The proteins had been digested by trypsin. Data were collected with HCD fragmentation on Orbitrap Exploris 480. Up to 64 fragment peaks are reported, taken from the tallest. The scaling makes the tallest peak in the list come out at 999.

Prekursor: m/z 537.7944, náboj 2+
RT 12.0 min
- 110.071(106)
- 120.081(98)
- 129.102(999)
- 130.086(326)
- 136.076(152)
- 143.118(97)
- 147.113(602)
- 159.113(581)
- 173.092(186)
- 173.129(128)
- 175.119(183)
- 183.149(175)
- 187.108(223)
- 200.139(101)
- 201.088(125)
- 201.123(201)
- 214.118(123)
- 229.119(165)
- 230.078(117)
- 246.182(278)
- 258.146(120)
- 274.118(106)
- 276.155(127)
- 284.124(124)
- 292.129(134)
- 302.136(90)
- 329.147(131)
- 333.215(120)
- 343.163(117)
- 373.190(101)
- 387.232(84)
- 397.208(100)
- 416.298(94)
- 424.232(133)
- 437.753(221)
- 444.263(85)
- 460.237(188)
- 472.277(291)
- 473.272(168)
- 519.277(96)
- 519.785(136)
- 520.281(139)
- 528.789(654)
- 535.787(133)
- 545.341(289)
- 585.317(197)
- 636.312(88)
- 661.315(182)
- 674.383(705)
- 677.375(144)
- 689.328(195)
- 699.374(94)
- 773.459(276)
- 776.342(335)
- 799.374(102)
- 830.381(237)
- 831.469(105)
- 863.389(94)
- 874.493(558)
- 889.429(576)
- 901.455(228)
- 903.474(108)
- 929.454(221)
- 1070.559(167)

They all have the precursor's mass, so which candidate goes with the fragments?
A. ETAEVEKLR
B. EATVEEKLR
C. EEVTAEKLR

It's B: EATVEEKLR.

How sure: near certain, 99%
Labelled peaks: 173.092: a2 | 175.119: y1 | 201.088: b2 | 284.124: b3-H2O | 302.136: b3 | 387.232: y6²⁺ | 416.298: y3 | 437.753: y7²⁺ | 473.272: y8²⁺ | 528.789: p-H2O²⁺ | 545.341: y4 | 674.383: y5 | 773.459: y6 | 874.493: y7